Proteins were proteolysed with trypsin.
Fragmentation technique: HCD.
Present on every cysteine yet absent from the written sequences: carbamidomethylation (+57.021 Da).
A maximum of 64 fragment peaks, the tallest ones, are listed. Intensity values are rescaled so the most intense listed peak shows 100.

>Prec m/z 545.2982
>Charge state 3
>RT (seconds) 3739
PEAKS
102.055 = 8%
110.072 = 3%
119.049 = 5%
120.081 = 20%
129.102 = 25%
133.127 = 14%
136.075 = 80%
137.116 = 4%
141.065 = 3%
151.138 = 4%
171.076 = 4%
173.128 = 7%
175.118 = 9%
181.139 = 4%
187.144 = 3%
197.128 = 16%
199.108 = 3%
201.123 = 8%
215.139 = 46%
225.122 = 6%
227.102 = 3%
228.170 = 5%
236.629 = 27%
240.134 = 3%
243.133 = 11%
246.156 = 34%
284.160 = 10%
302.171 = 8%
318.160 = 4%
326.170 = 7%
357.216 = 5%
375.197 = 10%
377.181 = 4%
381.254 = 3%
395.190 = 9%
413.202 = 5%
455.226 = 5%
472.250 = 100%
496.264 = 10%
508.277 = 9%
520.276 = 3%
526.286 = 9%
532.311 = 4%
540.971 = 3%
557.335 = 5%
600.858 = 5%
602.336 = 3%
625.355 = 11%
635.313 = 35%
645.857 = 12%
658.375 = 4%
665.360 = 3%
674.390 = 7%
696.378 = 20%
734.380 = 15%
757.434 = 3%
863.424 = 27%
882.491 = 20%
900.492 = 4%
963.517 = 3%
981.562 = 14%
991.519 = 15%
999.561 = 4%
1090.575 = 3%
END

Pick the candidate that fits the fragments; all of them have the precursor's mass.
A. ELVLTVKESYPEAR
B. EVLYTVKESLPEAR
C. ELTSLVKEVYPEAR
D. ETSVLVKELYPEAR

Answer: C (ELTSLVKEVYPEAR). The b and y ion matches total 10 for A, 5 for B, 16 for C and 9 for D.

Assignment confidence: 99%
Assignments: 102.055 -> a1 | 136.075 -> imm Y | 173.128 -> internal SL-CO | 175.118 -> y1 | 199.108 -> internal PE-CO | 201.123 -> internal SL | 215.139 -> a2 | 225.122 -> b2-H2O | 227.102 -> internal PE | 228.170 -> internal VK | 236.629 -> y4^2 | 243.133 -> b2 | 246.156 -> y2 | 284.160 -> internal LTS-H2O | 302.171 -> internal LTS | 318.160 -> y5^2 | 326.170 -> b3-H2O | 375.197 -> y3 | 413.202 -> b4-H2O | 455.226 -> y4-NH3 | 472.250 -> y4 | 496.264 -> y8^2 | 520.276 -> internal KEVY | 526.286 -> b5-H2O | 602.336 -> y10^2 | 625.355 -> b6-H2O | 635.313 -> y5 | 645.857 -> y11^2 | 696.378 -> y12^2 | 734.380 -> y6 | 863.424 -> y7 | 882.491 -> b8-H2O | 981.562 -> b9-H2O | 991.519 -> y8 | 999.561 -> b9